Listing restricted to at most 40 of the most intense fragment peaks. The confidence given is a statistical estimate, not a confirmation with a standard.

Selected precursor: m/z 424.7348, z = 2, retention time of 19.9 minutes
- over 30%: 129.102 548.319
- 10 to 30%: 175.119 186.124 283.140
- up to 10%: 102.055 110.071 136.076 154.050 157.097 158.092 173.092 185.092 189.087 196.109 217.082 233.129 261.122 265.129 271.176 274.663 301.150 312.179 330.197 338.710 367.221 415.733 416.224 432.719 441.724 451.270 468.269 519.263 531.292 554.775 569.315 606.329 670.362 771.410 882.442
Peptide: DGKPYIR, probability 0.90; KGDYLPR, probability 0.10
Monoisotopic mass: 847.4552 Da
Bonds covered: 5 of 6
Order not shown by the fragments: Y5-I6
Interpreted peaks, taking the likeliest candidate:
- 548.32: y4
- 175.12: y1
- 186.12: internal GK
- 283.14: b3-H2O
- 274.66: y4^2
- 367.22: y6^2
- 136.08: Y immonium
- 338.71: y5^2
- 451.27: y3
- 531.29: y4-NH3
- 261.12: internal PY
- 416.22: p-NH3^2
- 233.13: internal PY-CO
- 301.15: b3
- 330.20: y5-NH3^2
- 271.18: y2-NH3
- 158.09: y1-NH3
- 415.73: p-H2O^2

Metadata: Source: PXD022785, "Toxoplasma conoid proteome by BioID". Sampled organism(s): Toxoplasma gondii RH. Conditions of this sample: strain: RH Δku80 TATi; material: tachyzoites; treatment: biotin; dose: 150 µM; time: 24 h; medium: ED1 medium in human foreskin fibroblasts; extract: streptavidin pulldown. Cleaved with trypsin. Instrument = Q Exactive.